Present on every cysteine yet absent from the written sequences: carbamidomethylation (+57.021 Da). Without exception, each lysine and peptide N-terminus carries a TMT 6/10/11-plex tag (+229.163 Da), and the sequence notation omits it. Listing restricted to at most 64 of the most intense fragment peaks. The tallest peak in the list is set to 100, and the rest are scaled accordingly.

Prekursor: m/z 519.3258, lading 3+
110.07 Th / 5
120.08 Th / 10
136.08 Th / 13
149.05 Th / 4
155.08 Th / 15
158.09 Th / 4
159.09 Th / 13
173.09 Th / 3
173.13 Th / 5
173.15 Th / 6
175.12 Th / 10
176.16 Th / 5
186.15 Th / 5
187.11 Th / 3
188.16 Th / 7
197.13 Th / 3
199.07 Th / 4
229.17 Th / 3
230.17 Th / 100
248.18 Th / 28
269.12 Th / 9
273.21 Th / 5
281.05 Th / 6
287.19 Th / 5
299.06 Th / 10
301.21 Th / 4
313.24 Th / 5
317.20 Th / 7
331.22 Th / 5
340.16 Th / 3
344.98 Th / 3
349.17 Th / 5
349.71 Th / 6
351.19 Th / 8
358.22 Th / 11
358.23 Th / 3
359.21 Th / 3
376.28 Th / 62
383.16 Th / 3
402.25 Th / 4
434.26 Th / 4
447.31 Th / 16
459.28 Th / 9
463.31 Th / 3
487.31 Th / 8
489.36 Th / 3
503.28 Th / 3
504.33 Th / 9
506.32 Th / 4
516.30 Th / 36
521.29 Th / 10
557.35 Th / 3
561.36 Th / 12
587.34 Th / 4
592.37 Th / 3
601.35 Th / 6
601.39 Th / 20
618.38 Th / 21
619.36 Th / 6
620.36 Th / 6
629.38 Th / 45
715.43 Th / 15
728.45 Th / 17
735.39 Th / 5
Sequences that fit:
- TAGGIVLPGNAK 99%
Elemental formula: C64[13C]8H124N16[15N]2O19
Calculated mass: 1554.9499 Da
Mass error: +3.6 ppm
Matched intensity: 58%
Cleavages seen: 11 of 11
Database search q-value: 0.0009
Neutral mass: 1554.956 Da
Order not fixed by the main ion series: none
Interpreted peaks:
110.07 Th / 5 ?
120.08 Th / 10 ?
136.08 Th / 13 ?
149.05 Th / 4 ?
155.08 Th / 15 ?
158.09 Th / 4 ?
159.09 Th / 13 ?
173.09 Th / 3 ?
173.13 Th / 5 ?
173.15 Th / 6 ?
175.12 Th / 10 ?
176.16 Th / 5 ?
186.15 Th / 5 ?
187.11 Th / 3 ?
188.16 Th / 7 ?
197.13 Th / 3 ?
199.07 Th / 4 ?
229.17 Th / 3 ?
230.17 Th / 100 intact tag
248.18 Th / 28 ?
269.12 Th / 9 internal-PGN
273.21 Th / 5 ?
281.05 Th / 6 ?
287.19 Th / 5 ?
299.06 Th / 10 ?
301.21 Th / 4 ?
313.24 Th / 5 ?
317.20 Th / 7 ?
331.22 Th / 5 b1
340.16 Th / 3 internal-PGNA
344.98 Th / 3 ?
349.17 Th / 5 ?
349.71 Th / 6 y5-NH3(2+)
351.19 Th / 8 ?
358.22 Th / 11 y5(2+)
358.23 Th / 3 ?
359.21 Th / 3 ?
376.28 Th / 62 y1
383.16 Th / 3 ?
402.25 Th / 4 b2
434.26 Th / 4 ?
447.31 Th / 16 y2
459.28 Th / 9 b3
463.31 Th / 3 ?
487.31 Th / 8 ?
489.36 Th / 3 ?
503.28 Th / 3 ?
504.33 Th / 9 ?
506.32 Th / 4 ?
516.30 Th / 36 b4
521.29 Th / 10 ?
557.35 Th / 3 ?
561.36 Th / 12 y3
587.34 Th / 4 ?
592.37 Th / 3 ?
601.35 Th / 6 y4-NH3
601.39 Th / 20 a5
618.38 Th / 21 y4
619.36 Th / 6 ?
620.36 Th / 6 ?
629.38 Th / 45 b5
715.43 Th / 15 y5
728.45 Th / 17 b6
735.39 Th / 5 ?

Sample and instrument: Enzyme used for proteolysis: trypsin. Spectra from Q Exactive HF, fragmentation method HCD.